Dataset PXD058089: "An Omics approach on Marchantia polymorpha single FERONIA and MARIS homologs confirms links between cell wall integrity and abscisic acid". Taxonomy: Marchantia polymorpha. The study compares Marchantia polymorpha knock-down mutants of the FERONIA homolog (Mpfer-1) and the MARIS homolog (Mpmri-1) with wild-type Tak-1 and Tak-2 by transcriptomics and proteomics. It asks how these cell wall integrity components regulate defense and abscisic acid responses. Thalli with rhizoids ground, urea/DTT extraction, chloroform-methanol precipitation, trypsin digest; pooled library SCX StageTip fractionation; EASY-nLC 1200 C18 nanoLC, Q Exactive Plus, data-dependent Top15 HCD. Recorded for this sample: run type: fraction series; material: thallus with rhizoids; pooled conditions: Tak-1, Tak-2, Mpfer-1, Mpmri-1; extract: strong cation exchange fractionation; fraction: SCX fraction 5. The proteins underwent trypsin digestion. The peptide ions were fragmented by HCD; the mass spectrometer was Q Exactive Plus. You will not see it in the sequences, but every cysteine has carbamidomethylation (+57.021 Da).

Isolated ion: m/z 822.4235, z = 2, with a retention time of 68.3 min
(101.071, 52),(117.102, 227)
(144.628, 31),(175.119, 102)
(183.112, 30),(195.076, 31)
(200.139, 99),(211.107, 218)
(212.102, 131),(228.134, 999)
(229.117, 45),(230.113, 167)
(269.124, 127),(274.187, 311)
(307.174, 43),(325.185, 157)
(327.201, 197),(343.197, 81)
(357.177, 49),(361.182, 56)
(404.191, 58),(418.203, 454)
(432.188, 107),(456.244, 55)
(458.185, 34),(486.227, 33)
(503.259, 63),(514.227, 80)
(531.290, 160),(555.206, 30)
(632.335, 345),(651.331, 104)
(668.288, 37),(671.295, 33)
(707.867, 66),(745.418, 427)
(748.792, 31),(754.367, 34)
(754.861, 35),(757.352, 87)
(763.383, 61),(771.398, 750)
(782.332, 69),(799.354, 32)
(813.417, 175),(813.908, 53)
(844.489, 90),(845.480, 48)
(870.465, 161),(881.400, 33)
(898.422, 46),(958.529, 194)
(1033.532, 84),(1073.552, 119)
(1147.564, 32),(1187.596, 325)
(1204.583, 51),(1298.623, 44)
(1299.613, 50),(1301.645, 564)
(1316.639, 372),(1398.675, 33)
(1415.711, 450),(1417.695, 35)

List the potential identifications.
QTLPGNYVPTSPDVR, 99%

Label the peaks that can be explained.
175.119: y1
274.187: y2
771.398: y7
870.465: y8
1033.532: y9
1147.564: y10
1204.583: y11
1301.645: y12
651.331: y12²⁺
707.867: y13²⁺
230.113: b2
343.197: b3
754.367: y7-NH3
212.102: b2-H2O
325.185: b3-H2O
757.352: b7-NH3
101.071: a1
813.417: parent-H2O²⁺
813.908: parent-NH3²⁺
269.124: internal PGN
432.188: internal PGNY
Likely co-fragmented peptide: VQVENDNVLTIGGER, charge 2, m/z 821.92; its peaks: b2 228.134, b3 327.201, y3 361.182, y4 418.203, b4 456.244, y5 531.290, y6 632.335, y7 745.418, b7 799.354, y8 844.489, b8 898.422, y9 958.529, y10 1073.552, y11 1187.596, y12 1316.639, y13 1415.711